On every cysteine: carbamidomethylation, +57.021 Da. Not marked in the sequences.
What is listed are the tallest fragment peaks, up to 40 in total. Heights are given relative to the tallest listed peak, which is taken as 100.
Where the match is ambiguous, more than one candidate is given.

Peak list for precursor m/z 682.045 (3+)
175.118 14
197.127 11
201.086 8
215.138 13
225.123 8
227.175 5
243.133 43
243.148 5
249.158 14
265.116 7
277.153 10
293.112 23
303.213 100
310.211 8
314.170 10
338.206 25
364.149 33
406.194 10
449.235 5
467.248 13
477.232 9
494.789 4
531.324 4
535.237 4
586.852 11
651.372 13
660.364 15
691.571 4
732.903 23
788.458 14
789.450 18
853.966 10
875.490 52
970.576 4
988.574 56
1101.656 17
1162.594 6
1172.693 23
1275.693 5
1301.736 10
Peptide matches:
* (-17.03)-QLLELYEAILSKELDKR [99%]
Elemental formula: C93H154N22O29
Calculated mass: 2043.1252 Da
Matched intensity: 97%
Bonds covered: 14 of 16
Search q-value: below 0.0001
Organism: Flavobacterium johnsoniae
Measured neutral mass: 2043.113 Da
Stretches of unproven order: Q1-L2, L14-D15
Interpreted peaks: y1 at 175.118; a2 at 197.127; int(EA) at 201.086; int(LE-CO) at 215.138; b2 at 225.123; int(LL) at 227.175; int(LE) at 243.133; int(LY-CO) at 249.158; int(YE-CO) at 265.116; int(LY) at 277.153; int(YE) at 293.112; y2 at 303.213; a3 at 310.211; int(EAI) at 314.170; b3 at 338.206; int(YEA) at 364.149; int(ELY) at 406.194; b4-H2O at 449.235; b4 at 467.248; int(LYEA) at 477.232; y8++ at 494.789; y4 at 531.324; int(ELYE) at 535.237; y10++ at 586.852; y11++ at 651.372; y5 at 660.364; y12++ at 732.903; y6 at 788.458; y13++ at 789.450; y14++ at 853.966; y7 at 875.490; y8 at 988.574; y9 at 1101.656; y10 at 1172.693; y11 at 1301.736

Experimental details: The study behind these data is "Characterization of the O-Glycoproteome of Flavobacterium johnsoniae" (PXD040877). Species of origin: Flavobacterium johnsoniae UW101. Protease used: trypsin. Instrument = Orbitrap Fusion Lumos.